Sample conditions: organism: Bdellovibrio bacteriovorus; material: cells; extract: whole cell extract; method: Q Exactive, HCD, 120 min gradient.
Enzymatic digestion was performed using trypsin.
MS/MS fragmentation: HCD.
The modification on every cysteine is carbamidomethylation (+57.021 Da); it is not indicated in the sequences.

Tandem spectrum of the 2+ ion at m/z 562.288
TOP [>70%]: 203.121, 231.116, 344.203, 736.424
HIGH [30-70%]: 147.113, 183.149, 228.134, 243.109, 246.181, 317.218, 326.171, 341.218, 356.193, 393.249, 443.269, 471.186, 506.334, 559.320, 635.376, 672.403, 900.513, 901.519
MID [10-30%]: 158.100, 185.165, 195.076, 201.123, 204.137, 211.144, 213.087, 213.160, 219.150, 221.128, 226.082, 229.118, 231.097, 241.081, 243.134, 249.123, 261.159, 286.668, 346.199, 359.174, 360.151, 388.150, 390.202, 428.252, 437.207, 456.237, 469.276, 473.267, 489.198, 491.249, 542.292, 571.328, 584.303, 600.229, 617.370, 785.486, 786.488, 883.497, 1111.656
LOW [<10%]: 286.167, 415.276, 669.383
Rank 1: (pyro)-QEFTELFVK
Conf.: 0.99
Modified residues: cyclisation to pyroglutamate on the N-terminus; Formula: C54H78N10O16; Theoretical neutral mass: 1122.5597 Da; Bond coverage: 7 of 8; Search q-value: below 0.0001; Protein match: Large ribosomal subunit protein bL21 (rplU, Q6MGS3); Location: 90-98; Order not fixed by the main ion series: Q1-E2
Peak identities:
147.113 → y1
213.087 → a2
241.081 → b2
246.181 → y2
360.151 → a3
388.150 → b3
390.202 → internal ELF
393.249 → y3
471.186 → b4-18
489.198 → b4
491.249 → internal FTEL
506.334 → y4
600.229 → b5-18
617.370 → y5-18
635.376 → y5
736.424 → y6
883.497 → y7
Likely interfering peptide: MVIVQPLDLLNQIGK, 3+, precursor 561.00. Ions: b2 231.116, y3 317.218, b3 344.203, b4 443.269, y5 559.320, b5 571.328, y6 672.403, y7 785.486, y8 900.513